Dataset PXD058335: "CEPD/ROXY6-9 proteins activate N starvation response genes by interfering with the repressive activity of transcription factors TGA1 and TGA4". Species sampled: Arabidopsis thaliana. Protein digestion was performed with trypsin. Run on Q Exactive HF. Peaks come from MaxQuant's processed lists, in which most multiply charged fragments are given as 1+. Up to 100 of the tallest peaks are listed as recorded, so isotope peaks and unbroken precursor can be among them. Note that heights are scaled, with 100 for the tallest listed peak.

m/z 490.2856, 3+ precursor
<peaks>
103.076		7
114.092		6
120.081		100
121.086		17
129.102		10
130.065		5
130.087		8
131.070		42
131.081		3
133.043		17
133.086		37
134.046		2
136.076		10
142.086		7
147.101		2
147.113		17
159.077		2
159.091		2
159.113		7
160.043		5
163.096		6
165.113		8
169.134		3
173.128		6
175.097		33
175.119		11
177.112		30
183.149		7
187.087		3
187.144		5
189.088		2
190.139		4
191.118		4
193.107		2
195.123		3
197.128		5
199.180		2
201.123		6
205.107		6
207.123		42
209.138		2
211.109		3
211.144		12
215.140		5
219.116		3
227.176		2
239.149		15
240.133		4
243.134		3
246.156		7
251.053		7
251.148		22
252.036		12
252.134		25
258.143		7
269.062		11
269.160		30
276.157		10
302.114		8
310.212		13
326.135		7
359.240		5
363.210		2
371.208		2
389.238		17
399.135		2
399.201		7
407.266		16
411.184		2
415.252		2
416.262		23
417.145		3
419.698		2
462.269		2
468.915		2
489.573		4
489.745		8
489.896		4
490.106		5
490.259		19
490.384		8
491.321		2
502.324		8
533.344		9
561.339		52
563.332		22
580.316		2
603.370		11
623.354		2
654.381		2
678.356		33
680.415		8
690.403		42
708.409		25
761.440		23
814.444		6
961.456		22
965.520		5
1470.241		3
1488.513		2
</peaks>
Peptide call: PLVPPGFASTILEK
Match confidence: confident, 99%
PTMs: none | Molecular formula: C70H113N15O19 | Monoisotopic mass: 1467.8337 Da | Precursor mass error: +0.9 ppm | Cleavages seen: 11 of 13 | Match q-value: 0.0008 | Observed mass: 1467.835 Da | Order taken from the database: P1-L2, P5-G6
Peak labels: imm. F (120.08); imm. F iso1 (121.09); y1-18 (129.10); y1-17 (130.09); y1 (147.11); a2 (183.15); y3^2 (195.12); b2 (211.14); internal PPG (252.13); y2-18 (258.14); y2 (276.16); b3 (310.21); y3 (389.24); internal PPGF (399.20); b4 (407.27); internal STIL (415.25); y4 (502.32); a6 (533.34); b6 (561.34); y11^2 (580.32); y5 (603.37); a7 (680.42); y6 (690.40); b7 (708.41); y7 (761.44)